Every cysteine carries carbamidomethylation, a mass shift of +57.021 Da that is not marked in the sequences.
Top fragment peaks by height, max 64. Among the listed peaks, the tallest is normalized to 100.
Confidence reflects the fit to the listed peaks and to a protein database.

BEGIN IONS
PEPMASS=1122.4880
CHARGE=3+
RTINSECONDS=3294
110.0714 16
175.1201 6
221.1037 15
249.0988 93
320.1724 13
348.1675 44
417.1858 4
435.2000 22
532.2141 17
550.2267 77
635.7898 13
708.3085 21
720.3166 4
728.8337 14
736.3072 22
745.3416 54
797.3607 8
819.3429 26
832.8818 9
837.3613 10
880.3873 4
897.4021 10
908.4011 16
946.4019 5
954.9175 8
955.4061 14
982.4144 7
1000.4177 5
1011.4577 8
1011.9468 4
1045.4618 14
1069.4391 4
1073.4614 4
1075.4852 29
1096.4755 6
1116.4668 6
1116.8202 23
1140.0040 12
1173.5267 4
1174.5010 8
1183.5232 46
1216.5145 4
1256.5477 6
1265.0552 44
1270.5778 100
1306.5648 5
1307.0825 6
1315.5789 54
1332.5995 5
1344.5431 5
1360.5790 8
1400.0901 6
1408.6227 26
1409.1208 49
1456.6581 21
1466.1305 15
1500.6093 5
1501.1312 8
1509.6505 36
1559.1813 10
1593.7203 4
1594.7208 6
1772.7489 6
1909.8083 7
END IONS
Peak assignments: 175.1201 is y1 +R, 745.3416 is y7, 908.4011 is y8 +Y, 1045.4618 is y9 +H, 1173.5267 is y10 +Q, 1270.5778 is y11 +P, 635.7898 is y11^2, 1456.6581 is y12 +W, 728.8337 is y12^2, 1593.7203 is y13 +H, 797.3607 is y13^2, 832.8818 is y14^2 +A, 897.4021 is y15^2 +E, 954.9175 is y16^2 +D, 1011.4577 is y17^2 +L, 1075.4852 is y19^2 +GA, 1140.0040 is y20^2 +E, 1183.5232 is y21^2 +S, 1265.0552 is y22^2 +Y, 1315.5789 is y23^2 +T, 1408.6227 is y24^2 +W, 1466.1305 is y25^2 +D, 1509.6505 is y26^2 +S, 1559.1813 is y27^2 +V, 249.0988 is b2 +[-17.0265]-QH, 348.1675 is b3 +V, 435.2000 is b4 +S, 550.2267 is b5 +D, 736.3072 is b6 +W, 837.3613 is b7 +T, 1000.4177 is b8 +Y, 1344.5431 is b12, 1772.7489 is b16, 1909.8083 is b17 +H, 955.4061 is b17^2, 1256.5477 is y22-NH3^2, 1306.5648 is y23-H2O^2, 1501.1312 is y26-NH3^2, 417.1858 is b4-H2O, 532.2141 is b5-H2O, 819.3429 is b7-H2O, 982.4144 is b8-H2O, 1069.4391 is b9-H2O, 720.3166 is b13-H2O^2, 946.4019 is b17-H2O^2, 221.1037 is a2, 320.1724 is a3, 708.3085 is a6, 1116.8202 is p-NH3^3, 110.0714 is imm(H), 1409.1208 is y24^2 13C, 1594.7208 is y13 13C
Proposed peptides:
  [-17.0265]-QHVSDWTYSEGALDEAHWPQHYPACGGQR 99%
Calculated mass: 3364.4381 Da
Precursor mass error: +1.2 ppm
Share of listed intensity explained: 94%
Backbone bonds with an ion: 21 of 28
Protein match: Carbonic anhydrase 6 (CA6, P23280)
Residues: 18-46
Precursor neutral mass: 3364.442 Da
Order taken from the database: Q1-H2, G11-A12, P23-Q28

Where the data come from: This one is from Homo sapiens. Peptide fragmentation: HCD.